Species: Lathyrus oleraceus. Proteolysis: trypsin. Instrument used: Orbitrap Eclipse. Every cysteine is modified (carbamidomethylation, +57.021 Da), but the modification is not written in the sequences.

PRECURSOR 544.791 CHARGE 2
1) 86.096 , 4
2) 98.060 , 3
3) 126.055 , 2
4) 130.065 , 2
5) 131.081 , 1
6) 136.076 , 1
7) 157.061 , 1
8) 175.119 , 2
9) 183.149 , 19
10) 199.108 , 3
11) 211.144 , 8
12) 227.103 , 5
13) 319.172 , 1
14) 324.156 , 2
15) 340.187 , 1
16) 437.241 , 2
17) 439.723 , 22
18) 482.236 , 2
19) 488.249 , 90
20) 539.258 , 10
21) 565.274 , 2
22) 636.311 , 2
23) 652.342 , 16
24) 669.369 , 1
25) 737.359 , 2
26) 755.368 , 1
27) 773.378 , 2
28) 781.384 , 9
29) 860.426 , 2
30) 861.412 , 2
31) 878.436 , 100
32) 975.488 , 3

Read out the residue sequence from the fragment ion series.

The uncharged mass of the precursor at m/z 544.791 (2+) is 1087.567 Da.

From the C-terminus, the y series, with water plus one proton (19.018) as its origin:
y1 175.119: +156.101 = R
y3 319.172: +144.053 = tentatively G + S, order unknown
y4 482.236: +163.064 = Y
y5 539.258: +57.022 = G
y6 652.342: +113.084 = L/I
y7 781.384: +129.042 = E
y8 878.436: +97.052 = P
y9 975.488: +97.052 = P
From the last y ion up to MH+: 113.09 = L/I

Series: b; read from: N-terminus; start: a proton (1.007):
b2 211.144: +210.137 = tentatively L/I + P, order unknown
b4 437.241: +226.097 = tentatively E + P, order unknown

From these steps alone: LPPELGY(144.053 Da)R. L is written for L/I.

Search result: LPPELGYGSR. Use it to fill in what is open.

GS accounts for the 144.053 gap (calc. 144.053).
The whole peptide comes to 1087.566 Da, against 1087.567 measured.

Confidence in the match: secure, 99%
Fragment ions: 86.096 is imm L/I, 136.076 is imm Y, 175.119 is y1, 183.149 is a2, 199.108 is internal PE-CO, 211.144 is b2, 227.103 is internal PE, 319.172 is y3, 324.156 is internal PPE, 340.187 is internal PEL, 437.241 is b4, 439.723 is y8(2+), 482.236 is y4, 488.249 is y9(2+), 539.258 is y5, 652.342 is y6, 781.384 is y7, 860.426 is y8-H2O, 861.412 is y8-NH3, 878.436 is y8, 975.488 is y9